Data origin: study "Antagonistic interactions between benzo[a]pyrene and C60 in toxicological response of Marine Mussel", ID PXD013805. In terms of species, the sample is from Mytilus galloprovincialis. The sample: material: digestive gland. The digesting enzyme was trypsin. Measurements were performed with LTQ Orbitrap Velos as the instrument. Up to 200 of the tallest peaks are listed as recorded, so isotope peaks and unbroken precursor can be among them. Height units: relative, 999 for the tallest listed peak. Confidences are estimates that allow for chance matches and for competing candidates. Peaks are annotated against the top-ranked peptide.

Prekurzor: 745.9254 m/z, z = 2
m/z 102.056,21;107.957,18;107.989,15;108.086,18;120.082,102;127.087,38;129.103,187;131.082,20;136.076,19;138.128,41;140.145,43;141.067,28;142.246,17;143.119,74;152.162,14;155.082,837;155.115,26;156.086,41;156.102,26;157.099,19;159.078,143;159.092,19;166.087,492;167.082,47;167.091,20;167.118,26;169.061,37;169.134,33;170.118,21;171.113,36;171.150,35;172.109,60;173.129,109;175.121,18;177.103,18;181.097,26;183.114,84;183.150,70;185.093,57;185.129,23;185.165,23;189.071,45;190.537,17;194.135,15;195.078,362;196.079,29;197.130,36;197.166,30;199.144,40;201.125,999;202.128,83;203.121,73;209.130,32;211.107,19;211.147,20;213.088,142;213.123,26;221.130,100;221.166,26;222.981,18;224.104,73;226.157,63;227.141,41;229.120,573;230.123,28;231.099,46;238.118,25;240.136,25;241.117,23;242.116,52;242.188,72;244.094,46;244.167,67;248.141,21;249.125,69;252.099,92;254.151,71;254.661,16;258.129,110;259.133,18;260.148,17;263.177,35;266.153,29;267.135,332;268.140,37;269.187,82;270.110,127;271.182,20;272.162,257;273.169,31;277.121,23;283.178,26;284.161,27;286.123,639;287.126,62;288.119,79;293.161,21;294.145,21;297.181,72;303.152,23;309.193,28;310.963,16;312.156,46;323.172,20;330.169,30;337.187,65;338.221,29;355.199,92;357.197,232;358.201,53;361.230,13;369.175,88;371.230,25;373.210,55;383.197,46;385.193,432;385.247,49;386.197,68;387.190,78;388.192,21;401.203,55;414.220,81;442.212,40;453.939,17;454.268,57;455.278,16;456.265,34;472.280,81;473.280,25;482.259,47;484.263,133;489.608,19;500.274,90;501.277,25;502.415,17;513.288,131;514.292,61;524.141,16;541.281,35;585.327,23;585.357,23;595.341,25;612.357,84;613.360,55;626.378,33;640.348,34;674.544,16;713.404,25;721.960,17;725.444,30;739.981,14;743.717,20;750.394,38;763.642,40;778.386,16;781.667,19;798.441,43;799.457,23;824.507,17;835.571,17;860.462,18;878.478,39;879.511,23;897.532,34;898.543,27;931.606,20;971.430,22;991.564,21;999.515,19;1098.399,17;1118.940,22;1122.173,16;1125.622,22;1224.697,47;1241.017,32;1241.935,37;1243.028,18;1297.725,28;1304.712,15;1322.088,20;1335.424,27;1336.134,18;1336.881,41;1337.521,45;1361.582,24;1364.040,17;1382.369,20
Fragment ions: 166.087 -> y1 +F, 267.135 -> y2 +T, 750.394 -> y7, 878.478 -> y8 +K, 991.564 -> y9 +I, 229.120 -> b2 +VE, 330.169 -> b3 +T, 387.190 -> b4 +G, 500.274 -> b5 +I, 371.230 -> b7^2 +IK, 1125.622 -> b11, 1224.697 -> b12 +V, 249.125 -> y2-H2O, 860.462 -> y8-H2O, 211.107 -> b2-H2O, 312.156 -> b3-H2O, 369.175 -> b4-H2O, 482.259 -> b5-H2O, 595.341 -> b6-H2O, 201.125 -> a2, 472.280 -> a5, 254.151 -> int(TGI-H2O), 270.110 -> int(ETG-H2O), 272.162 -> int(TGI), 283.178 -> int(KPG), 286.123 -> int(PGM), 288.119 -> int(ETG), 385.193 -> int(PGMV), 385.247 -> int(TGII), 401.203 -> int(ETGI), 414.220 -> int(KPGM), 484.263 -> int(PGMVV), 102.056 -> E immonium, 120.082 -> F immonium, 167.091 -> y1+i, 202.128 -> a2+i, 230.123 -> b2+i, 268.140 -> y2+i, 287.126 -> int(PGM)+i, 386.197 -> int(PGMV)+i, 388.192 -> b4+i, 473.280 -> a5+i, 501.277 -> b5+i
Peptide: VETGIIKPGMVVTF, near certain
Chemical formula: C69H115N15O19S
Monoisotopic mass: 1489.8214 Da
Precursor mass error: +9.9 ppm
Bond coverage: 9 of 13
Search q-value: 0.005
Protein: Elongation factor 1-alpha (EF1-alpha, Q6BD10)
Residues: 267-280
Measured neutral mass: 1489.836 Da
Cleavage: one end was not made by the enzyme
Order not fixed by the main ion series: V1-E2, P8-V11